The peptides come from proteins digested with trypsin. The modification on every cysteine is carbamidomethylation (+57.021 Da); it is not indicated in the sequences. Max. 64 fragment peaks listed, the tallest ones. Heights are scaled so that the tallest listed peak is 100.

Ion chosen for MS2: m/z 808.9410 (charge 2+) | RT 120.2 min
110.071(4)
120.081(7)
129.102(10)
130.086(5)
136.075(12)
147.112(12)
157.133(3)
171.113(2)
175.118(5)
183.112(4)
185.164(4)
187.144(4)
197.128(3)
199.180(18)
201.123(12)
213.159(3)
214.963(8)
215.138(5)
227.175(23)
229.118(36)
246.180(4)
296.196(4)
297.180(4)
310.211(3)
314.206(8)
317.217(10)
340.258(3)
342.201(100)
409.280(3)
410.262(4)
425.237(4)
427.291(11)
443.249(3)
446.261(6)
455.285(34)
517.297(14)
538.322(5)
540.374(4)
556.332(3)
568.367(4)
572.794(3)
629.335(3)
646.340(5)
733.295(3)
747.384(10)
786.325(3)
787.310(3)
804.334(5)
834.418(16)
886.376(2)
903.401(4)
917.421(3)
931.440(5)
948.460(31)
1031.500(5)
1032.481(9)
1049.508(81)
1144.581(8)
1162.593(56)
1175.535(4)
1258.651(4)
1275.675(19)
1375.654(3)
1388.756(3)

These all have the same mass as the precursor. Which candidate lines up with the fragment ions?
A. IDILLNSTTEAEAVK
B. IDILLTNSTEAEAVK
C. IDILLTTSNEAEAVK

B, namely IDILLTNSTEAEAVK. Matching the b and y ions to the spectrum gives 15 for A, 17 for B and 15 for C.

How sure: firm, 99%
What each peak is:
y1 +K 147.11
y2 +V 246.18
y3 +A 317.22
y4 +E 446.26
y5 +A 517.30
y6 +E 646.34
y7 +T 747.38
y8 +S 834.42
y9 +N 948.46
y10 +T 1049.51
y11 +L 1162.59
y12 +L 1275.68
y13 +I 1388.76
b2 +ID 229.12
b3 +I 342.20
b4 +L 455.29
b5 +L 568.37
y1-H2O 129.10
y1-NH3 130.09
y9-NH3 931.44
y10-H2O 1031.50
y10-NH3 1032.48
y11-H2O 1144.58
y11-H2O^2+ 572.79
y12-NH3 1258.65
y12-H2O^2+ 629.34
a2 201.12
a3 314.21
a4 427.29
a5 540.37
internal AV 171.11
internal LT-CO 187.14
internal LT-H2O 197.13
internal IL-CO 199.18
internal LT 215.14
internal IL 227.18
internal ILL 340.26